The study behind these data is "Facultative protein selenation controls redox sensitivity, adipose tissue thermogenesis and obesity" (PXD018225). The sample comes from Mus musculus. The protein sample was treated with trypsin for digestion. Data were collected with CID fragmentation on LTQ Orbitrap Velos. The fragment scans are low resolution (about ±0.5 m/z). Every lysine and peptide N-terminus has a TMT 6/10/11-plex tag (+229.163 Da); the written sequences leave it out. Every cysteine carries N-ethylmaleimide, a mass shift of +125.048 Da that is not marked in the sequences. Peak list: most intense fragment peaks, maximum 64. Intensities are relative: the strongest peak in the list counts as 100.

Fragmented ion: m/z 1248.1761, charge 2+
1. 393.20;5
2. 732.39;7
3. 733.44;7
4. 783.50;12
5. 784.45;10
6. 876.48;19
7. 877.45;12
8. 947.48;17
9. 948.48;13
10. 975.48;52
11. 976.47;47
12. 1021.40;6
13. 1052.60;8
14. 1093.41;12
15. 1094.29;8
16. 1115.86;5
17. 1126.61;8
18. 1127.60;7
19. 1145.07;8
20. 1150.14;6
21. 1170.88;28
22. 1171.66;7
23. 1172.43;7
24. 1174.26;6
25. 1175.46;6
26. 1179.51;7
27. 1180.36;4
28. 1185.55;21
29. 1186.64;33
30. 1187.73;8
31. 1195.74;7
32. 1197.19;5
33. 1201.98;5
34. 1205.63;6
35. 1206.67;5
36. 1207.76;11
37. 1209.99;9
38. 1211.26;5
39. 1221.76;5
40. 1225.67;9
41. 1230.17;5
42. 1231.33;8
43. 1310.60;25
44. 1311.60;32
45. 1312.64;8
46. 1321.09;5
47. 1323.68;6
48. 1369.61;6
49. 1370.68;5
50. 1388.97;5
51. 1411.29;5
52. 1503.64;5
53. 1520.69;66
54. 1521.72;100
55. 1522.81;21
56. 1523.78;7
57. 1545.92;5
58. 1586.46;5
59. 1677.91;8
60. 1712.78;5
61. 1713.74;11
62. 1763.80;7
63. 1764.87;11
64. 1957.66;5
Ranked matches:
- YPLESGVPLPSPMDLMYK [90%]
Modified residues: only the fixed ones
Calculated monoisotopic mass: 2494.3257 Da
Precursor error: +4.8 ppm
Share of listed intensity explained: 34%
Backbone bonds with an ion: 7 of 17
Residues the ladder does not order: P2-E4, S5-G6, P8-L9, P10-S11, P12-D14, L15-K18
Annotated peaks: 393.20 b1; 732.39 b4; 783.50 y4; 876.48 b6; 877.45 b6 13C; 947.48 a7; 975.48 b7; 1126.61 y7; 1127.60 y7 13C; 1185.55 b9; 1310.60 y9; 1369.61 b11; 1370.68 b11 13C; 1503.64 y11-NH3; 1520.69 y11; 1712.78 b14; 1763.80 y14